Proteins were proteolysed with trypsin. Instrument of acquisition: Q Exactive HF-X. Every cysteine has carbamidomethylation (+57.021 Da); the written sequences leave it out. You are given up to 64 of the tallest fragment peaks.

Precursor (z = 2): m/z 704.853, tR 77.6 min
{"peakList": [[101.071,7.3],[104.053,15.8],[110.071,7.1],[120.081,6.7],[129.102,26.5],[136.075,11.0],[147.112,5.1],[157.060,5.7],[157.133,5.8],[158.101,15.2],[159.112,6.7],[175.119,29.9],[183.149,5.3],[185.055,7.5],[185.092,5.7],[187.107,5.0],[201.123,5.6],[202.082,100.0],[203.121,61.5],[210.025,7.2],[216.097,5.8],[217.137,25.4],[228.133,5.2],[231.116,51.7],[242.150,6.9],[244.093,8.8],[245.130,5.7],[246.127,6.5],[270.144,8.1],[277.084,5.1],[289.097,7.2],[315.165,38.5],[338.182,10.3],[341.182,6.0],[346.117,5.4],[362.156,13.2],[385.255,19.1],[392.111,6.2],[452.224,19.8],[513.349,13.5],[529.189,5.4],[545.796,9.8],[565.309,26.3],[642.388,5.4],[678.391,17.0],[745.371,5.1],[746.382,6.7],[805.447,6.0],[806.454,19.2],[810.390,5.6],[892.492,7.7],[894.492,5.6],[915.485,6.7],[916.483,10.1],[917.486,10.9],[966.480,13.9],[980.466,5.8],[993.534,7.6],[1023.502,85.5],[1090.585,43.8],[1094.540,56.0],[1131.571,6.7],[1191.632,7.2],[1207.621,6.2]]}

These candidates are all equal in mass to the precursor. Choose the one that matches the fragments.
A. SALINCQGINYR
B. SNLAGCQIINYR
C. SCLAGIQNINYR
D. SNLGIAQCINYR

B (SNLAGCQIINYR).

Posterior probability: 0.99
Peak identities: 101.07 -> Imm-Q, 136.08 -> Imm-Y, 175.12 -> y1, 185.06 -> b2-NH3, 202.08 -> b2, 228.13 -> internal NL, 242.15 -> internal QI, 289.10 -> internal CQ, 315.17 -> b3, 338.18 -> y2, 346.12 -> internal GCQ, 452.22 -> y3, 565.31 -> y4, 678.39 -> y5, 806.45 -> y6, 966.48 -> y7, 1023.50 -> y8, 1094.54 -> y9, 1207.62 -> y10